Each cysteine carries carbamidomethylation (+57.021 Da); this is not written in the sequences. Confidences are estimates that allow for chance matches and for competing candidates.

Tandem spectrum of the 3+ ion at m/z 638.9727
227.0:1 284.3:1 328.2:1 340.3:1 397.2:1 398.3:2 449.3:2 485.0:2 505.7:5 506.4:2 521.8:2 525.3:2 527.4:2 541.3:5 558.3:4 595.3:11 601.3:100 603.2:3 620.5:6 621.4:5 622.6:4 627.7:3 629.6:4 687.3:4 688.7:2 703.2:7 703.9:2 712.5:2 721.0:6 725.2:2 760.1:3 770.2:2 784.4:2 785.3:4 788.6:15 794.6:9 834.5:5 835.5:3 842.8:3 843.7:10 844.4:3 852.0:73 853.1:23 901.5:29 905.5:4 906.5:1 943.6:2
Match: IPEGLTFDHAFECVGGR[+10.0083]
Confidence: very high
PTMs: a heavy SILAC label on R17 | Formula: C78[13C]6H125N19[15N]4O26S | Calculated mass: 1913.8970 Da | Precursor error: -0.4 ppm | Cleavages seen: 7 of 16 | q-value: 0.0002 | Organism: Staphylococcus aureus | Precursor neutral mass: 1913.896 Da | Residues the ladder does not order: P2-E3, G4-D8, C13-R17
Peak identities: 521.8 = y9(2+); 558.3 = y5; 601.3 = y16(3+); 687.3 = y6; 788.6 = y14(2+); 834.5 = y7; 835.5 = y7 isotope; 901.5 = y16(2+); 905.5 = y8; 906.5 = y8 isotope

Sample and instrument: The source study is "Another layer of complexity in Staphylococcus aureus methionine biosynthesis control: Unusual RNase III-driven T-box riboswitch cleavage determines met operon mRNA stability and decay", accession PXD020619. Organism: Staphylococcus aureus subsp. aureus str. Newman. The sample: strain: Newman; material: cells; medium: chemically defined medium without methionine; treatment: methionine addition after methionine deprivation; dose: 10 mM methionine. The proteins underwent trypsin digestion. Low-resolution MS/MS; allow 0.5 m/z on fragment masses.